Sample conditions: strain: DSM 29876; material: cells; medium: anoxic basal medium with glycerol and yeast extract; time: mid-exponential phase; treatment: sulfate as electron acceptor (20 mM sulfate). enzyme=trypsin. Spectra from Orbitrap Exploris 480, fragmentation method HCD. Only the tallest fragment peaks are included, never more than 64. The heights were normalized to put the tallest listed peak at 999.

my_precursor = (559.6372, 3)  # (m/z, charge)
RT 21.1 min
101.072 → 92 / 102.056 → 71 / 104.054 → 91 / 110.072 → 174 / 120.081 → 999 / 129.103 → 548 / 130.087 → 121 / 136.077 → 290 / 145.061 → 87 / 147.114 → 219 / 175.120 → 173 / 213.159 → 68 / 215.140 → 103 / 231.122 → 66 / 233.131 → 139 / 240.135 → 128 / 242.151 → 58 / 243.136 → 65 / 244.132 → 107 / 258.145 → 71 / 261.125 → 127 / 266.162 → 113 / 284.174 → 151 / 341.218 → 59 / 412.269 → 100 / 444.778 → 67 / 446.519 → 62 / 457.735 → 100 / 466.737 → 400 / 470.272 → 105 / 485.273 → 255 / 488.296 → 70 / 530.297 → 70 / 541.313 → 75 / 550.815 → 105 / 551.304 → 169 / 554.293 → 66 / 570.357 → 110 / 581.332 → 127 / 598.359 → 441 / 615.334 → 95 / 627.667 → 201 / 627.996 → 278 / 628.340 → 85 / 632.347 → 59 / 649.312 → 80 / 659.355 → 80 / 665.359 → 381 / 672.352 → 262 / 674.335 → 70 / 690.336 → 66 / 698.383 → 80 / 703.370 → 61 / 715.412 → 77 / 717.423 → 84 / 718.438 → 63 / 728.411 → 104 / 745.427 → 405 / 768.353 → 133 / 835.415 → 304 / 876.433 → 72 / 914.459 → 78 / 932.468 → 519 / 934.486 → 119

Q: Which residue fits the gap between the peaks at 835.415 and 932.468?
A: The interval measures 97.053 and matches proline (P), residue mass 97.053.

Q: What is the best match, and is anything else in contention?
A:
1) KENLLFPYMEKHK (prob. 0.99)

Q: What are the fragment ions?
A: [(147.11, "y1+"), (284.17, "y2+"), (412.27, "y3+"), (541.31, "y4+"), (672.35, "y5+"), (835.42, "y6+"), (932.47, "y7+"), (466.74, "y7++"), (258.15, "b2+"), (485.27, "b4+"), (598.36, "b5+"), (745.43, "b6+"), (129.10, "y1-H2O+"), (130.09, "y1-NH3+"), (266.16, "y2-H2O+"), (914.46, "y7-H2O+"), (457.74, "y7-H2O++"), (240.14, "b2-H2O+"), (581.33, "b5-NH3+"), (233.13, "int. PY-CO"), (261.13, "int. PY"), (341.22, "int. NLL"), (102.06, "E immonium"), (104.05, "M immonium"), (110.07, "H immonium"), (120.08, "F immonium"), (136.08, "Y immonium")]

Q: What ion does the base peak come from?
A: That peak, m/z 120.081, is F immonium: the immonium ion of phenylalanine.

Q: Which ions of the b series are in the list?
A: b2, b4, b5 and b6.

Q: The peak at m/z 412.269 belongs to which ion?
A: Identity of m/z 412.269: y3+ - the last 3 residues (KHK), charge 1+.